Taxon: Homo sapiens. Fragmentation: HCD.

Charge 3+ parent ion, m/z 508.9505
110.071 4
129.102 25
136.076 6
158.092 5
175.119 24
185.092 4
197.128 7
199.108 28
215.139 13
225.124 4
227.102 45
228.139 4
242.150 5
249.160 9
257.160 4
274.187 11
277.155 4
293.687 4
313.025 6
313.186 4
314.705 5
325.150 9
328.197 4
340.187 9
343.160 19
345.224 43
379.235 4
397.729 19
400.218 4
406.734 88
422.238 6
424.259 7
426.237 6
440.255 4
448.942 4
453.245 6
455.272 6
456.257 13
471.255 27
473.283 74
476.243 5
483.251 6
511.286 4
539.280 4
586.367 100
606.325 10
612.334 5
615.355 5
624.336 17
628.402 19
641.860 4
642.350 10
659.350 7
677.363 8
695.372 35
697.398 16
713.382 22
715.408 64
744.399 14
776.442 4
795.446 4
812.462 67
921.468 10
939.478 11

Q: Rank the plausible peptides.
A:
1. EIKPSSAPELQAVR	near certain

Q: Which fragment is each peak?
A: y1 = 175.119 | y2 = 274.187 | y3 = 345.224 | y4 = 473.283 | y5 = 586.367 | y5^2 = 293.687 | y6 = 715.408 | y7 = 812.462 | y7^2 = 406.734 | y12^2 = 641.860 | b6 = 642.350 | b7 = 713.382 | b9 = 939.478 | y1-NH3 = 158.092 | y2-NH3 = 257.160 | y3-NH3 = 328.197 | y4-H2O = 455.272 | y4-NH3 = 456.257 | y6-H2O = 697.398 | y7-H2O^2 = 397.729 | b2-H2O = 225.124 | b6-H2O = 624.336 | b7-H2O = 695.372 | b9-H2O = 921.468 | a2 = 215.139 | internal-PS = 185.092 | internal-PE-CO = 199.108 | internal-PE = 227.102 | internal-LQ = 242.150 | internal-KPS = 313.186 | internal-PEL = 340.187 | internal-PSSA = 343.160 | internal-KPSS = 400.218 | internal-PELQA = 539.280

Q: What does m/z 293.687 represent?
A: At m/z 293.687: y5^2, corresponding to the last 5 residues (LQAVR), charge 2+.

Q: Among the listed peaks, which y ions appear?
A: y1, y2, y3, y4, y5, y6, y7 and y12.